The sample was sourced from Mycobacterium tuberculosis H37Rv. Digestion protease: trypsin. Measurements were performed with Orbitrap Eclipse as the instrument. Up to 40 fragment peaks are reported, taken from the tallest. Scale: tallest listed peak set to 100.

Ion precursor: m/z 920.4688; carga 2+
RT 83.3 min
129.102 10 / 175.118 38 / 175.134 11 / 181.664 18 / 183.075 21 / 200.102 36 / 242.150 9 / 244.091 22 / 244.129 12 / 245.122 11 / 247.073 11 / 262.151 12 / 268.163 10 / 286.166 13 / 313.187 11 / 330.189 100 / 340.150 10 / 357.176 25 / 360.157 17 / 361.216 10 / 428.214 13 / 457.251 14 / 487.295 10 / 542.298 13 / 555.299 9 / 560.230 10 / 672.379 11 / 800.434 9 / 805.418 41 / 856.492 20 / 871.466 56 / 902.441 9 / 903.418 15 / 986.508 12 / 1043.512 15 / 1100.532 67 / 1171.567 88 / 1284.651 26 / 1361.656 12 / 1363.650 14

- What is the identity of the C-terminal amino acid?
  It is arginine (R).

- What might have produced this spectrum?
  AQLDQLAGGDAQANAAAVR (confidence 0.99)

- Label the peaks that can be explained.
  1171.567 y13+, 1100.532 y12+, 871.466 y9+, 175.118 y1+, 200.102 b2+, 1284.651 y14+, 357.176 QLD internal, 244.091 DQ internal, 183.075 b2-NH3+, 1043.512 y11+, 428.214 b4+, 986.508 y10+, 672.379 y7+, 313.187 b3+, 487.295 y5+, 242.150 QL internal, 800.434 y8+

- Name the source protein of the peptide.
  Anthranilate phosphoribosyltransferase (trpD, P9WFX5), residues 284 to 302.

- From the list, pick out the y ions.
  y1, y5, y7, y8, y9, y10, y11, y12, y13 and y14.

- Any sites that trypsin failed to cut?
  There are none.

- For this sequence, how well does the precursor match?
  m/z calculated: 920.4690. Resulting error: -0.2 ppm.